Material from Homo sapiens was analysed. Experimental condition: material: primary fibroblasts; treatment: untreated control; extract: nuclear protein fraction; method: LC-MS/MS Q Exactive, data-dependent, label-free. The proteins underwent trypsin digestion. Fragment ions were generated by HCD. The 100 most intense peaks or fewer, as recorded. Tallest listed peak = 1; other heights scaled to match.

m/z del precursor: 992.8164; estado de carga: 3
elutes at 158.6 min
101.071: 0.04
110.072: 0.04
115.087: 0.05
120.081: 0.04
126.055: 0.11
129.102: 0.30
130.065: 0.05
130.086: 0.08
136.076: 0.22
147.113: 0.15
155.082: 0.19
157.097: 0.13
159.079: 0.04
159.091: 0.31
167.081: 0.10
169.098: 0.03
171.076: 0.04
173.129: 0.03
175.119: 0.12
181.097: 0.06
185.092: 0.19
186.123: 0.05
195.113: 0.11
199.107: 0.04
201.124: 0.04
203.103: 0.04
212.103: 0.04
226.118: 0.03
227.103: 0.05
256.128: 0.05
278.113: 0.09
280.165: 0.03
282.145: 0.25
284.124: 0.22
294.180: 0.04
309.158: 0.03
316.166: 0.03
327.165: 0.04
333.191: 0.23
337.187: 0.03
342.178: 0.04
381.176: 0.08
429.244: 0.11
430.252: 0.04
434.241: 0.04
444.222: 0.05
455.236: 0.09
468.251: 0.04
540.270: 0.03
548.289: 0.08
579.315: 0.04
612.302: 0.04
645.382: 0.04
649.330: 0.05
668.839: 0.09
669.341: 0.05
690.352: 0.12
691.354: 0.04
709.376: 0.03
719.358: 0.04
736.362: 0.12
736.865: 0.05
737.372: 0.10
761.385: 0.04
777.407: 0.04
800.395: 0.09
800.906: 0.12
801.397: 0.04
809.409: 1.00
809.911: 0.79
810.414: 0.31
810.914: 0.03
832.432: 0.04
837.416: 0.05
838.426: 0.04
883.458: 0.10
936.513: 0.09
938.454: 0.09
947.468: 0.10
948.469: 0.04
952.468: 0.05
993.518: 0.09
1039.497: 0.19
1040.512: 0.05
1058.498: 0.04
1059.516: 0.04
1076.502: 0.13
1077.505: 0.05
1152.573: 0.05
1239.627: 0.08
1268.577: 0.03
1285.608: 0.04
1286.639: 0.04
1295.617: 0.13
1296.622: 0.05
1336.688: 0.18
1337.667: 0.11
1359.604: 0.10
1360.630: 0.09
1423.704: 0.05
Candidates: {"KGWM[Oxidation]SILDEPGEPPSPSLTTTSTSQWK": "very high, 99%"}
Modifications: oxidation on M4 | Formula: C131H202N32O45S | Calculated monoisotopic mass: 2975.4223 Da | Precursor mass error: +1.7 ppm | Share of listed intensity explained: 73% | Backbone bonds with an ion: 18 of 26 | From protein: TRIO and F-actin-binding protein (TRIOBP, Q9H2D6) | Location: 1782-1808
Peak assignments: 101.071 Imm-Q, 129.102 y1-H2O, 130.086 y1-NH3, 147.113 y1, 155.082 int PG, 157.097 int PS-CO, 159.091 Imm-W, 167.081 int PS-H2O, 169.098 b2-NH3, 173.129 int SI-CO, 185.092 int PS, 186.123 b2, 195.113 int PP, 199.107 int EP-CO, 201.124 int SI, 203.103 int TT, 227.103 int EP, 282.145 int PPS, 284.124 int EPG, 316.166 y2-NH3, 333.191 y2, 381.176 int PGEP, 444.222 y3-NH3, 548.289 y4, 579.315 int PPSPSL, 649.330 y5, 668.839 y12(2+), 669.341 y12(2+) M+1, 691.354 a6, 719.358 b6, 736.362 y6, 737.372 y6 M+1, 800.395 y15-H2O(2+), 800.906 y15-NH3(2+), 809.409 y15(2+), 809.911 y15(2+) M+1, 810.414 y15(2+) M+2, 810.914 y15(2+) M+3, 832.432 b7, 837.416 y7, 838.426 y7 M+1, 938.454 y8, 947.468 b8, 948.469 b8 M+1, 1039.497 y9, 1058.498 b9-H2O, 1076.502 b9, 1077.505 b9 M+1, 1152.573 y10, 1239.627 y11, 1295.617 b12-CH4SO, 1296.622 b12-CH4SO M+1, 1336.688 y12, 1359.604 b12, 1423.704 y13